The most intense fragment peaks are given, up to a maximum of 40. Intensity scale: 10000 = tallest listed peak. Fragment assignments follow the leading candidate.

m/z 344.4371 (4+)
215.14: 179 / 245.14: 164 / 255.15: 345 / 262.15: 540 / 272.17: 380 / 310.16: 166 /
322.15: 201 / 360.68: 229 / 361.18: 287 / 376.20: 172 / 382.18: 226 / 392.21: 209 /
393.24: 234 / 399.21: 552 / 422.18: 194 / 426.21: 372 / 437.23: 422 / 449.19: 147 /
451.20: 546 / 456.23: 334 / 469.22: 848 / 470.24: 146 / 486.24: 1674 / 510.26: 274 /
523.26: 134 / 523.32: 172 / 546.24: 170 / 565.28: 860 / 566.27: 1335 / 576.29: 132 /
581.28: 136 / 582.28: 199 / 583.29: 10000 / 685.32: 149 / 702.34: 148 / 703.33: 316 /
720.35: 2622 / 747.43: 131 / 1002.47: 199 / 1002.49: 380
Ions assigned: 262.15 y2 | 399.21 y3 | 486.24 y4 | 583.29 y5 | 720.35 y6 | 360.68 y6(2+) | 510.26 y8(2+) | 382.18 y3-NH3 | 469.22 y4-NH3 | 565.28 y5-H2O | 566.27 y5-NH3 | 702.34 y6-H2O | 703.33 y6-NH3 | 1002.49 y8-NH3 | 215.14 a2 | 437.23 int(WIH)
Peptide call: LEIWIHPSHSR - secure, 99%
Modified residues: none
Calculated monoisotopic mass: 1373.7204 Da
Share of listed intensity explained: 79%
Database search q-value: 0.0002
Protein: Telomerase-binding protein EST1A (Smg6, P61406)
Residues: 852-862
Protein's organism: Mus musculus
Order not fixed by the main ion series: L1-I3, W4-I5, S10-R11

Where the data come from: In terms of species, the sample is from Mus musculus. Sample conditions: treatment: proximity-dependent biotinylation of Lima1 interactors; extract: anti-biotin antibody enrichment of biotinylated peptides. Proteins were subjected to digestion with trypsin. Instrument used: timsTOF Pro. The peak lists were processed by MaxQuant, which moves fragments of known charge to their 1+ m/z.